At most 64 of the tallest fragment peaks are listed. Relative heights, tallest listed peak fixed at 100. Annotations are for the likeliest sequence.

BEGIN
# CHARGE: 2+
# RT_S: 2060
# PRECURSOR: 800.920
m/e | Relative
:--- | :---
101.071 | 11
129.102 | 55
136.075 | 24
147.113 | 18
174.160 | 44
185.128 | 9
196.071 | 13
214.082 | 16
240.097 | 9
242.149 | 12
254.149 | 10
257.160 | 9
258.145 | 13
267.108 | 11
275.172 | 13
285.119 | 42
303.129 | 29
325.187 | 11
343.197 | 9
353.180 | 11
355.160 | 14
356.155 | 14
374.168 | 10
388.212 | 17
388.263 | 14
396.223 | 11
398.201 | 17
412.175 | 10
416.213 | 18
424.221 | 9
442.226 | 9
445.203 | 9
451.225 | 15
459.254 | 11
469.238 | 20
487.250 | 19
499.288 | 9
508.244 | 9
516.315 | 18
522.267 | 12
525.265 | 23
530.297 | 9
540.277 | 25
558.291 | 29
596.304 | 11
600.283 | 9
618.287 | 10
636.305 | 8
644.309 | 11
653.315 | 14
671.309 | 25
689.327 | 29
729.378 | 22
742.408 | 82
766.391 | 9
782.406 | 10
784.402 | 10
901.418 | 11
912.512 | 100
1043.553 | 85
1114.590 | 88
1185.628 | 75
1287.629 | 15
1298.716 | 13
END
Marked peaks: 147.113: y(1) +K, 275.172: y(2) +Q, 516.315: y(4) +QL, 742.408: y(6) +PE, 912.512: y(8) +IG, 1043.553: y(9) +M, 1114.590: y(10) +A, 1185.628: y(11) +A, 1298.716: y(12) +L, 303.129: b(4), 416.213: b(5) +L, 487.250: b(6) +A, 558.291: b(7) +A, 689.327: b(8) +M, 129.102: y(1)-H2O, 257.160: y(2)-H2O, 258.145: y(2)-NH3, 499.288: y(4)-NH3, 782.406: y(7)-NH3, 214.082: b(3)-H2O, 285.119: b(4)-H2O, 398.201: b(5)-H2O, 469.238: b(6)-H2O, 540.277: b(7)-H2O, 784.402: b(9)-H2O, 459.254: a(6), 185.128: internal AL, 242.149: internal QL, 343.197: internal SALA, 355.160: internal PEQ, 596.304: internal PEQLQ, 101.071: immonium Q
Best hit: GSSALAAMIGPEQLQK, 99%
PTMs: none; Calculated monoisotopic mass: 1599.8290 Da; Bond coverage: 9 of 15; Order taken from the database: G1-A4, I9-G10, P11-E12, Q13-L14

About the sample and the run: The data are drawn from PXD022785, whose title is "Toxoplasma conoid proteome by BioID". Derived from Toxoplasma gondii RH. About 2 billion tachyzoites given 150 µM biotin for 24 h, lysed in RIPA, streptavidin magnetic bead enrichment, on-bead trypsin digestion, C18 desalting; nano-UPLC C18 30-min gradient, Q Exactive DDA top-20 HCD, positive mode. Enzyme used for proteolysis: trypsin. Acquisition instrument: Q Exactive.